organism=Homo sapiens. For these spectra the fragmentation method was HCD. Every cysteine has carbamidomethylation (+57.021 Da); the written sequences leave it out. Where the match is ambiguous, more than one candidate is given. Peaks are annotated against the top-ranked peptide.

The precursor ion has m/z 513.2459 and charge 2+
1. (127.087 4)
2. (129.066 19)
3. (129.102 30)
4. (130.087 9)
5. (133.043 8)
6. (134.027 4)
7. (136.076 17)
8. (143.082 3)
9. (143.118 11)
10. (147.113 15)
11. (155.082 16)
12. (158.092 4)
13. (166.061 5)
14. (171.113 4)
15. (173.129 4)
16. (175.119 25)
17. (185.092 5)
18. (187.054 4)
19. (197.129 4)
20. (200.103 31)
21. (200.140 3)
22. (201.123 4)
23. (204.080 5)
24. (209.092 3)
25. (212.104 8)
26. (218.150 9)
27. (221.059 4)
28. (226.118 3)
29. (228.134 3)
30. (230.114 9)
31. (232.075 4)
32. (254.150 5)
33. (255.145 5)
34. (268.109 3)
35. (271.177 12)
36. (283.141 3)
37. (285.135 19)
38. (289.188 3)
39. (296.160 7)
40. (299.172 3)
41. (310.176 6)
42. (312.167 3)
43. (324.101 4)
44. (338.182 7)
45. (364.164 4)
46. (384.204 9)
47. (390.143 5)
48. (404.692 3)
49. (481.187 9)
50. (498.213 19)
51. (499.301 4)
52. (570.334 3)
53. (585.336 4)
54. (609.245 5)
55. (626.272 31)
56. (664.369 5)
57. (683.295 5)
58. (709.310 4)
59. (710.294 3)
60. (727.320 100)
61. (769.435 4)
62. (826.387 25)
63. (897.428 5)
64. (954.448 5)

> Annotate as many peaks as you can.
175.119 -> y1 | 338.182 -> y2 | 498.213 -> y3 | 626.272 -> y4 | 727.320 -> y5 | 364.164 -> y5++ | 826.387 -> y6 | 897.428 -> y7 | 954.448 -> y8 | 129.066 -> b2 | 200.103 -> b3 | 299.172 -> b4 | 158.092 -> y1-NH3 | 481.187 -> y3-NH3 | 609.245 -> y4-NH3 | 709.310 -> y5-H2O | 710.294 -> y5-NH3 | 404.692 -> y6-H2O++ | 271.177 -> a4 | 143.118 -> internal AV-CO | 171.113 -> internal AV | 173.129 -> internal VT-CO | 201.123 -> internal VT | 212.104 -> internal TQ-H2O | 228.134 -> internal GAV | 230.114 -> internal TQ | 324.101 -> internal CY | 390.143 -> internal TQC | 133.043 -> imm. C(cam) | 136.076 -> imm. Y

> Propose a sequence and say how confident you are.
AGAVTQCYR
Match probability: 0.99
Close rivals: none found

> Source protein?
Large ribosomal subunit protein eL20 (RPL18A, Q02543), residues 103 to 111.

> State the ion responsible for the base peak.
The annotation at m/z 727.320 is y5, which stands for the last 5 residues (TQCYR), charge 1+.

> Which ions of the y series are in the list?
y1, y2, y3, y4, y5, y6, y7 and y8.

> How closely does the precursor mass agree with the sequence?
With a calculated m/z of 513.2453, the error comes to +1.2 ppm.